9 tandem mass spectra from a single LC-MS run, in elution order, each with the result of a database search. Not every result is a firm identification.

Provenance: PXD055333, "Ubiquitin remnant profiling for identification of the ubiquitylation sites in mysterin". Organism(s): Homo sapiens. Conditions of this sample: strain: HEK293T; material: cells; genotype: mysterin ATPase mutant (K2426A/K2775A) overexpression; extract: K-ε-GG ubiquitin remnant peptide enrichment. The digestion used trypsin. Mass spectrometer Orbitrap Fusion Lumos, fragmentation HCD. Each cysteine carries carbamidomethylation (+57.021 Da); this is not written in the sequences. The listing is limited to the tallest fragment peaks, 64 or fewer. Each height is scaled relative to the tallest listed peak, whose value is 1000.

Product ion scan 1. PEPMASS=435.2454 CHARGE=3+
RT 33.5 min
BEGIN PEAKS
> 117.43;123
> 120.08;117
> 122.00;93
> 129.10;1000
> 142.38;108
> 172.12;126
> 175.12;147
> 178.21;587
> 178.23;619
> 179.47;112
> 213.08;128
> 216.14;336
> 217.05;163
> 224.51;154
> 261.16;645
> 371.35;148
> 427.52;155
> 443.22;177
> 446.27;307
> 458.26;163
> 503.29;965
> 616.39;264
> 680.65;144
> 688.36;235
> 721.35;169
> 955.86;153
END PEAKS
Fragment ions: y2 +NK = 261.16, y3 +K(gg) = 503.29, y4 +I = 616.39, b2 +SK = 216.14, b4 +IE = 458.26, b6 +TE = 688.36, y1-H2O = 129.10
Suggested sequence: SKIETEIK(gg)NK (prob. 99%)
Protein: Calcyclin-binding protein (CACYBP, Q9HB71)

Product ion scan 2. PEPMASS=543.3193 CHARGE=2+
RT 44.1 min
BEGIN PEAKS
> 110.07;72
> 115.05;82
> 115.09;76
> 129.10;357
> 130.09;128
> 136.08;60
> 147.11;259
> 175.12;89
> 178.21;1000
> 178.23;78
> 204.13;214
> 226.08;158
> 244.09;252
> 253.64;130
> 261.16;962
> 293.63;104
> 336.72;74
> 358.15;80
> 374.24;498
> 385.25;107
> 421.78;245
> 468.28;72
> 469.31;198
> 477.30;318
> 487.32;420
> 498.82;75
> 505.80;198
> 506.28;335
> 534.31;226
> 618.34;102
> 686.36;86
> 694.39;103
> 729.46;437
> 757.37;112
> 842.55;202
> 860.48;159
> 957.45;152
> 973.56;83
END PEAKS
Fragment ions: y1 +K = 147.11, y2 +G = 204.13, y3 +G = 261.16, y4 +I = 374.24, y5 +L = 487.32, y6 +K(gg) = 729.46, y7 +I = 842.55, y7^2 = 421.78, b2 +EN = 244.09, y1-H2O = 129.10, y1-NH3 = 130.09, b2-H2O = 226.08, b5-H2O = 694.39, precursor-H2O^2 = 534.31, int(GG) = 115.05, int(IK(gg)L) = 469.31
Suggested sequence: ENIK(gg)LIGGK (prob. 99%)
Protein: Ubiquitin carboxyl-terminal hydrolase 34 (USP34, Q70CQ2)

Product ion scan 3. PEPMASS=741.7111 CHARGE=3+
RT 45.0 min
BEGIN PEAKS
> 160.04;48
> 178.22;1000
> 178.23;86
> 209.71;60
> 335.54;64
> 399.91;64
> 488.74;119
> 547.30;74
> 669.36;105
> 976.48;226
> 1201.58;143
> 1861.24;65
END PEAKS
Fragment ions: y8 = 976.48, y8^2 = 488.74, y11 +PGA = 1201.58, b5 = 669.36
Suggested sequence: K(gg)IGQQPQQPGAPPQQDYTK (prob. 60%)

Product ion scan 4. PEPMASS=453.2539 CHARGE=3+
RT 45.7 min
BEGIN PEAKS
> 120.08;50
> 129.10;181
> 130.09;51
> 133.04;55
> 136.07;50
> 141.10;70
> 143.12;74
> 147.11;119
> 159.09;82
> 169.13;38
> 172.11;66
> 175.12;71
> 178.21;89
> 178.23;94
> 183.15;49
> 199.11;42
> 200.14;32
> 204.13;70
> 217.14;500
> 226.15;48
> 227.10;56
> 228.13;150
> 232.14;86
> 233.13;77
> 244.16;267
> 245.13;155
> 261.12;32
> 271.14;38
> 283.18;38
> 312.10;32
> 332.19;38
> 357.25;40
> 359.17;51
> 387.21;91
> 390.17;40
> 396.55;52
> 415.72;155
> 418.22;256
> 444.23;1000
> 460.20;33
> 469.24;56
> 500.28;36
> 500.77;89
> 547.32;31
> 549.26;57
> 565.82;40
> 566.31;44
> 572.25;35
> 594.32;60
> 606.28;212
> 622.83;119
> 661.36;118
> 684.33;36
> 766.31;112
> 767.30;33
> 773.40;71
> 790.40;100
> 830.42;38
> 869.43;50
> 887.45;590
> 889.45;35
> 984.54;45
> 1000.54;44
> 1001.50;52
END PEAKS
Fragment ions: y1 +K = 147.11, y2 +P = 244.16, y3 +L = 357.25, y7 = 984.54, y9^2 +PY = 622.83, b7 = 1001.50, y1-H2O = 129.10, y1-NH3 = 130.09, y2-H2O = 226.15, a2 = 183.15, Y immonium = 136.07
Suggested sequence: IPYEK(gg)QQLPK (prob. 90%)
Protein: Protein transport protein Sec31A (SEC31A, O94979)

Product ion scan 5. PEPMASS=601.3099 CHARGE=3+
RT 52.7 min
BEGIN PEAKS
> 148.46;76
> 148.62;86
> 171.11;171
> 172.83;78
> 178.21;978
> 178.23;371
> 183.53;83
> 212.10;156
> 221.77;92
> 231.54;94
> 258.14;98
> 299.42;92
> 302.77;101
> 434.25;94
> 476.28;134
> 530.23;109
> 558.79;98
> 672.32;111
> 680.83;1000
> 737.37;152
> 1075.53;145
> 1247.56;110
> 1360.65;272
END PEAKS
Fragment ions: y3 +K(gg)SK = 476.28, y8 = 1075.53, y11 +PGM = 1360.65, y11^2 = 680.83, y12^2 +L = 737.37, b2 +VA = 171.11, b3 +S = 258.14, y11-NH3^2 = 672.32
Suggested sequence: VASALPGMENVQEK(gg)SK (prob. 85%)
Protein: Ras-related protein Rab-6B (RAB6B, Q9NRW1)

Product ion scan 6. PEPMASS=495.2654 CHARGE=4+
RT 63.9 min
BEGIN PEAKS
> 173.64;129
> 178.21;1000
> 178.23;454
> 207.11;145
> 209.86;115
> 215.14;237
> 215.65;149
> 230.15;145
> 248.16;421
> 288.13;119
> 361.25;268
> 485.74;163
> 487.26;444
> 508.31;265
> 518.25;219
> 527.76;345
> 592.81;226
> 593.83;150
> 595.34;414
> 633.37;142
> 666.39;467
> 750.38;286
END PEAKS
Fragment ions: y2 +TK = 248.16, y3 +L = 361.25, y4 +F = 508.31, y5 +S = 595.34, y6 +A = 666.39, b7^2 = 485.74, b9^2 +TL = 592.81, y2-H2O = 230.15, b8-NH3^2 = 527.76, int(IT) = 215.14
Suggested sequence: FNDK(gg)HITTLQASFLTK (prob. 90%)
Protein: Ras-related protein Rab-21 (RAB21, Q9UL25)

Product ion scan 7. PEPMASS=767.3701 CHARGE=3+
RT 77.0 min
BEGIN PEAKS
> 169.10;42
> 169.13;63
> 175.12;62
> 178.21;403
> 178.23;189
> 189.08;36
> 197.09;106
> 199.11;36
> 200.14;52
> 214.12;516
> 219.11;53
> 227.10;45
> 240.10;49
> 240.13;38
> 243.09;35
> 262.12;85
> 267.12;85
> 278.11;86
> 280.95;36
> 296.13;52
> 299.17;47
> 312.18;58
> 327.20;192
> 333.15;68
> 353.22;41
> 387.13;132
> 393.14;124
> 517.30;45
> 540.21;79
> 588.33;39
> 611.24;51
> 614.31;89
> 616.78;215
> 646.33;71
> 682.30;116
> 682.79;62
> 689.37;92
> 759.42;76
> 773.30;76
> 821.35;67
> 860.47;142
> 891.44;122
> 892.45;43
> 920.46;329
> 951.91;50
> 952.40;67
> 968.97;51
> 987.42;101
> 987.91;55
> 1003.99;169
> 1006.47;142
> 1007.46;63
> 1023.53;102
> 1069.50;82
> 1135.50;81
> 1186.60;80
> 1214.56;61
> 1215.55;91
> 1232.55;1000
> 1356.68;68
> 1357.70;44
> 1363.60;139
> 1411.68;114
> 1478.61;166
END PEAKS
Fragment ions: y4 = 517.30, y5 +E = 646.33, y6 +L = 759.42, y7 +T = 860.47, y8 +Y = 1023.53, y9 +Y = 1186.60, b2 +(ac)-AE = 243.09, b7 = 773.30, y10-NH3 = 1411.68
Suggested sequence: (ac)-AEQSDEAVK(gg)YYTLEEIQK (prob. 90%)
Protein: Cytochrome b5 (CYB5A, P00167)

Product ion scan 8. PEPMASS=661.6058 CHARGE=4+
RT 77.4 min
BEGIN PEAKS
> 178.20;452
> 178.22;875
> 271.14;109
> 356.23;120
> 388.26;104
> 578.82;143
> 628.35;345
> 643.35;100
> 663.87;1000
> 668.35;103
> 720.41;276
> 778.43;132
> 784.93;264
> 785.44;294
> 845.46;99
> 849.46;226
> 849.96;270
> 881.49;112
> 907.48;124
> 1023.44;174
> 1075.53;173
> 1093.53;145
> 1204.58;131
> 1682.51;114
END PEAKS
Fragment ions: y4 = 388.26, y11^2 = 578.82, y12^2 +V = 628.35, y13^2 +A = 663.87, y14^2 +L = 720.41, y15^2 +E = 784.93, y16^2 +E = 849.46, b2 +LK(gg) = 356.23, b6 = 845.46, b8 +TE = 1075.53, b9 +E = 1204.58, y16^2 13C = 849.96
Suggested sequence: LK(gg)FLNDTEELAVARPEDTVGALK (prob. 90%)
Protein: Transmembrane and ubiquitin-like domain-containing protein 2 (TMUB2, Q71RG4)

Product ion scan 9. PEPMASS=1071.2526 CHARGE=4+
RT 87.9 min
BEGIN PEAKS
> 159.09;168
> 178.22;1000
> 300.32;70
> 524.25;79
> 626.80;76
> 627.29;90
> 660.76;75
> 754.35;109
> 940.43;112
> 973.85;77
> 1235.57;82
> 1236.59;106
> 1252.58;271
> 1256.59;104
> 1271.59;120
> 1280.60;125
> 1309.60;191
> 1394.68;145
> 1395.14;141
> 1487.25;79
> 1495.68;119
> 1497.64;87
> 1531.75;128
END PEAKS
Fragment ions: y4 = 524.25, y6 +MV = 754.35, y7 +W = 940.43, y10 +PNT = 1252.58, y10^2 = 626.80, y11 +G = 1309.60, y12 +W = 1495.68, b10 = 1256.59, y10-NH3 = 1235.57, b24-NH3^2 = 1271.59, W immonium = 159.09
Suggested sequence: EGTTK(gg)SEVFYPGETVVHGPGEATAVEWGPNTWMVEYGR (prob. 60%)